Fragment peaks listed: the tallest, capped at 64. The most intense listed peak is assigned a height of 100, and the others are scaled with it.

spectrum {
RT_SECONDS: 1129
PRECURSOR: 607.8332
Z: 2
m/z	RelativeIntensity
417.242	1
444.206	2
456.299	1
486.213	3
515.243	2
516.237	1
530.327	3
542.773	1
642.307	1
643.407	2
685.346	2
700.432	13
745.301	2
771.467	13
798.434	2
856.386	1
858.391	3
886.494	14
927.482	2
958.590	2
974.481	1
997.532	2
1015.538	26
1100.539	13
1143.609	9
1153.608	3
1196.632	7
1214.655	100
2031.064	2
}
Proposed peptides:
  AKEDAGIIELR | very high, 99%
Modifications: none
Monoisotopic mass: 1213.6667 Da
Precursor error: -12.2 ppm
Matched intensity: 36%
Protein: PX domain-containing protein (PDIGIT_LOCUS7442, A0A9W4XMY0)
Organism: Periconia digitata
Residues whose order the peaks leave open: A1-K2, L10-R11
Marked peaks: {"417.242": "y(3)", "444.206": "b(4)", "515.243": "b(5)", "530.327": "y(4)", "643.407": "y(5)", "685.346": "b(7)", "700.432": "y(6)", "771.467": "y(7)", "798.434": "b(8)", "886.494": "y(8)", "927.482": "b(9)", "997.532": "y(9)-H2O", "1015.538": "y(9)"}

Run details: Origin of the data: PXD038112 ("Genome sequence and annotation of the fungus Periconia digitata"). Organism of origin: Periconia digitata. Experimental condition: strain: Y3 (CNCM I-4278); material: mycelium. The proteins underwent trypsin digestion. Instrument of acquisition: timsTOF Pro.